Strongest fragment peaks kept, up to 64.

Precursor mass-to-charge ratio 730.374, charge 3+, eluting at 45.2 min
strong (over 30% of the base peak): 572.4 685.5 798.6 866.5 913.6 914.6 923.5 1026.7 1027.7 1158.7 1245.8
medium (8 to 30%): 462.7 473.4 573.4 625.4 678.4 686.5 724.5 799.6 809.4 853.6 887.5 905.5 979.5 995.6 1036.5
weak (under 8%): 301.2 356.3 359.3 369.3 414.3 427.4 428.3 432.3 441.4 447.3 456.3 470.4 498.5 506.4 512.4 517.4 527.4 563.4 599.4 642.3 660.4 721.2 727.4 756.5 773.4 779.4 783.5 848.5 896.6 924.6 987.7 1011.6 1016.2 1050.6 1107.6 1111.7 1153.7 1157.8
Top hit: ASPPFVALVEAALGSTDTTE[+57.0215]R
Certainty: tentative, 55%
Runners-up: ASPPFVALVEAALGSTD[+57.0215]TTER, speculative, 15%; none of these, speculative, 30%
These differ only in where the modification sits.
Precursor neutral mass: 2188.100 Da
Marked peaks (first sequence): 923.5 is y8, 866.5 is y7, 1036.5 is y9, 724.5 is parent-18(3+), 678.4 is y5, 905.5 is y8-18, 779.4 is y6, 1107.6 is y10, 783.5 is b8, 660.4 is y5-18, 924.6 is y8 M+1, 1011.6 is b10, 1153.7 is b12, 848.5 is y7-18, 599.4 is b6, 1016.2 is y19(2+), 563.4 is y4, 756.5 is b16(2+), 506.4 is b10(2+)

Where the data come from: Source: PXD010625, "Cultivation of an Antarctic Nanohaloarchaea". Sample details: run type: fraction series; organism: Candidatus Nanohaloarchaeum antarcticus with Halorubrum lacusprofundi (enrichment co-culture); material: cells (whole cell protein extract); extract: SDS-PAGE gel slice, in-gel trypsin digest; fraction: gel slice 52-95 kDa. Digestion protease: trypsin. Recorded on Orbitrap Fusion Lumos. Low-resolution MS/MS; allow 0.5 m/z on fragment masses.